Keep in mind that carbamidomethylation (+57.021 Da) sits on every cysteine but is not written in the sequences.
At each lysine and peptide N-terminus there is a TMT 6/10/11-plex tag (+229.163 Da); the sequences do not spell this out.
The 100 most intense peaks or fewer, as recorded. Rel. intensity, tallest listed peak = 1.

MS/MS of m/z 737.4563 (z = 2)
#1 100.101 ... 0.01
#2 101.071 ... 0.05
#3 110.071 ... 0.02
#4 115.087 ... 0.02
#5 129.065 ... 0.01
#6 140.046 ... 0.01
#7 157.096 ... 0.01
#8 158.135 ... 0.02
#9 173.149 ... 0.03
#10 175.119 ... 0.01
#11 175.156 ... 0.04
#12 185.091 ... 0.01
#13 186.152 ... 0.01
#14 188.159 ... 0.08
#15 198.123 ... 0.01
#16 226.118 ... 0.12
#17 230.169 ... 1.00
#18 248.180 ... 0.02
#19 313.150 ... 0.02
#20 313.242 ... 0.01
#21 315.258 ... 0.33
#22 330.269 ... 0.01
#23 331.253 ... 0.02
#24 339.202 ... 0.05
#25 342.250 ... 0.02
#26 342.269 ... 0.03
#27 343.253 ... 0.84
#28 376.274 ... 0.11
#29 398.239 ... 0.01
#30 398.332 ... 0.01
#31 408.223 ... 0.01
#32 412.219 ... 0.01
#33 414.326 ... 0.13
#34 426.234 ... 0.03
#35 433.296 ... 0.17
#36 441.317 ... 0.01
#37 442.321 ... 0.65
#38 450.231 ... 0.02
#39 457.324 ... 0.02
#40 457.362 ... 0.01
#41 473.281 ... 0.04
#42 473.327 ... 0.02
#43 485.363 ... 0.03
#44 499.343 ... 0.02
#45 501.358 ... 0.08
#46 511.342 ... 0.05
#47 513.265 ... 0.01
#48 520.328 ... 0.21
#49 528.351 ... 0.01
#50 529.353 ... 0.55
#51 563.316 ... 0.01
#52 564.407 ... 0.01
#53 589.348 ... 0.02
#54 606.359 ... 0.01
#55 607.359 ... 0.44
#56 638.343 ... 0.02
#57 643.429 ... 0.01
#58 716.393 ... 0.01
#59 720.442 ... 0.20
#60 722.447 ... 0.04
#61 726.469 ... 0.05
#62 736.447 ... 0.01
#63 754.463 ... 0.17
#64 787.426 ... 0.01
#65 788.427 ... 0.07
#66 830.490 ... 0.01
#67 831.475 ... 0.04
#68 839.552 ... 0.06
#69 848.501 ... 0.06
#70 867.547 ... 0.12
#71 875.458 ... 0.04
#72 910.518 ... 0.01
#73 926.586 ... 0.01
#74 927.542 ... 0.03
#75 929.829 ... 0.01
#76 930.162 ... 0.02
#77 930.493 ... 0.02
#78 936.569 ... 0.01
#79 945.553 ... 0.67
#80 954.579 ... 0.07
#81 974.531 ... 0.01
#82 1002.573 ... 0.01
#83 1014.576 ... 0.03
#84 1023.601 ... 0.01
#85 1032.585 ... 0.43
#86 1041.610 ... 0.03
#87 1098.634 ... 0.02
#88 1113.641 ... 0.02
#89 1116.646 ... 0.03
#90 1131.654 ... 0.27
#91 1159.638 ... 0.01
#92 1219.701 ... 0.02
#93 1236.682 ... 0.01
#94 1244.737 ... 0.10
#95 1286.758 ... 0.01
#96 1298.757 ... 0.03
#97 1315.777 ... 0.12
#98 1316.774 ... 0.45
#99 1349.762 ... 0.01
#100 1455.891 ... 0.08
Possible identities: {"LVSPQISSGK": "very high, 99%"}
PTMs: only the fixed ones | Backbone bonds with an ion: 9 of 9 | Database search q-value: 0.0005 | Observed mass: 1472.898 Da | Stretches of unproven order: none
Ion assignments:
- 376.27: y1
- 433.30: y2
- 520.33: y3
- 607.36: y4
- 720.44: y5
- 848.50: y6
- 945.55: y7
- 473.28: y7(2+)
- 1032.59: y8
- 1131.65: y9
- 343.25: b1
- 442.32: b2
- 529.35: b3
- 754.46: b5
- 867.55: b6
- 954.58: b7
- 1041.61: b8
- 1098.63: b9
- 589.35: y4-18
- 830.49: y6-18
- 831.48: y6-17
- 927.54: y7-18
- 1014.58: y8-18
- 1113.64: y9-18
- 511.34: b3-18
- 936.57: b7-18
- 1023.60: b8-18
- 315.26: a1
- 414.33: a2
- 501.36: a3
- 726.47: a5
- 839.55: a6
- 926.59: a7
- 157.10: internal SP-28
- 185.09: internal SP
- 198.12: internal PQ-28
- 226.12: internal PQ
- 313.15: internal SPQ
- 339.20: internal PQI
- 412.22: internal VSPQ
- 426.23: internal SPQI
- 513.27: internal PQISS
- 101.07: immonium Q
- 230.17: cleaved tag

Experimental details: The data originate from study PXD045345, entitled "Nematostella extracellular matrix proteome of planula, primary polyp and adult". The material is from Nematostella vectensis. Conditions of this sample: material: decellularized mesoglea (extracellular matrix). The digest was prepared with trypsin. Mass spectrometer used: Q Exactive.